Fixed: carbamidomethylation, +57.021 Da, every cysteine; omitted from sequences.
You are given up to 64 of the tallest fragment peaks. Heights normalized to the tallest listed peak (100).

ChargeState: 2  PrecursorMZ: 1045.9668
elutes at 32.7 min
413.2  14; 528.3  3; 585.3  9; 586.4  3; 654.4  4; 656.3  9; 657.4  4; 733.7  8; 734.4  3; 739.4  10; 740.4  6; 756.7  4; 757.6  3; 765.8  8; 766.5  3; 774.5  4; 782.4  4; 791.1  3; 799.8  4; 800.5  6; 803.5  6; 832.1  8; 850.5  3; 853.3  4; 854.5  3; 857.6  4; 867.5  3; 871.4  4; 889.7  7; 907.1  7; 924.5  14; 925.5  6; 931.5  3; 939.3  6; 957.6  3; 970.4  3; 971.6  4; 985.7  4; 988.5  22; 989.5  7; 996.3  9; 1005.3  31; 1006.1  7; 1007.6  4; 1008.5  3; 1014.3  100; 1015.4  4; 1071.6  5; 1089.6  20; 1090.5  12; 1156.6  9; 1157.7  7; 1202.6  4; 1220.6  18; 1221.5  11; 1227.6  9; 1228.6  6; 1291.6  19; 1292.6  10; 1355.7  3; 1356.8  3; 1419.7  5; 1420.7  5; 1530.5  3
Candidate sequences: {"LTVDDQQAMTGQM[+15.9949]AGDHTR": "near certain"}
Modifications: oxidation on M13
Calculated mass: 2089.9157 Da
Precursor error: +1.6 ppm
Bonds covered: 13 of 18
Observed mass: 2089.919 Da
Order not fixed by the main ion series: L1-D4, H17-R19
Annotation:
413.2  14 <y3>; 528.3  3 <y4>; 585.3  9 <y5>; 586.4  3 <y5 iso1>; 654.4  4 <b6-H2O>; 656.3  9 <y6>; 657.4  4 <y6 iso1>; 733.7  8 <?>; 734.4  3 <?>; 739.4  10 <?>; 740.4  6 <?>; 756.7  4 <?>; 757.6  3 <?>; 765.8  8 <?>; 766.5  3 <?>; 774.5  4 <y14 2+>; 782.4  4 <b7-H2O>; 791.1  3 <?>; 799.8  4 <?>; 800.5  6 <b7>; 803.5  6 <y7>; 832.1  8 <y15 2+>; 850.5  3 <?>; 853.3  4 <b8-H2O>; 854.5  3 <?>; 857.6  4 <?>; 867.5  3 <?>; 871.4  4 <b8>; 889.7  7 <?>; 907.1  7 <?>; 924.5  14 <?>; 925.5  6 <?>; 931.5  3 <y8>; 939.3  6 <?>; 957.6  3 <?>; 970.4  3 <y9-H2O>; 971.6  4 <?>; 985.7  4 <?>; 988.5  22 <y9>; 989.5  7 <?>; 996.3  9 <?>; 1005.3  31 <?>; 1006.1  7 <?>; 1007.6  4 <?>; 1008.5  3 <?>; 1014.3  100 <?>; 1015.4  4 <?>; 1071.6  5 <y10-H2O>; 1089.6  20 <y10>; 1090.5  12 <y10 iso1>; 1156.6  9 <?>; 1157.7  7 <?>; 1202.6  4 <?>; 1220.6  18 <y11>; 1221.5  11 <y11 iso1>; 1227.6  9 <?>; 1228.6  6 <?>; 1291.6  19 <y12>; 1292.6  10 <y12 iso1>; 1355.7  3 <?>; 1356.8  3 <?>; 1419.7  5 <y13>; 1420.7  5 <y13 iso1>; 1530.5  3 <?>

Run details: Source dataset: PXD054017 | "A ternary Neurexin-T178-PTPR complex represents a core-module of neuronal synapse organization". The study covers Mus musculus and Rattus norvegicus. Experimental condition: material: brain membrane fraction; treatment: affinity purification with anti-NRX1-3; method: Orbitrap Elite, CID top10. Peptides were produced with trypsin as the protease. Which fragmentation method? CID. Low-resolution MS/MS; allow 0.5 m/z on fragment masses.